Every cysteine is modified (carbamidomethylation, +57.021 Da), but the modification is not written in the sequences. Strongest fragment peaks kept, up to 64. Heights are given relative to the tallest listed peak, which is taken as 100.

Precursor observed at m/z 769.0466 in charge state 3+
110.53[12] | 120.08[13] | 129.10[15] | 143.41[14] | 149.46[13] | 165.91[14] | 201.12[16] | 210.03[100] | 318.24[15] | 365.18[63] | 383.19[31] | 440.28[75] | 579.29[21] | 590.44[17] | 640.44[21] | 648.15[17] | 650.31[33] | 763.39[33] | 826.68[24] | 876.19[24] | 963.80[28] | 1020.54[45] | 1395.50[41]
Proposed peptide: [Gln->pyro-Glu]-QVATLSANSDDSIGSLIATAMEK 60% or anything else 40%
Observed mass: 2304.118 Da
Ions assigned: 365.18: b(4)-18, 1020.54: y(10), 650.31: y(6), 383.19: b(4), 129.10: y(1)-18

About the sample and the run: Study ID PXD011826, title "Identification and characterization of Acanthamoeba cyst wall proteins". Derived from Acanthamoeba castellanii str. Neff. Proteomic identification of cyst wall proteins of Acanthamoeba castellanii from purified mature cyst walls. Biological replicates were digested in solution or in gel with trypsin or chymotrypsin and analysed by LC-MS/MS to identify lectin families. Sample details: strain: Neff; material: purified mature cyst walls. Proteins were subjected to digestion with trypsin.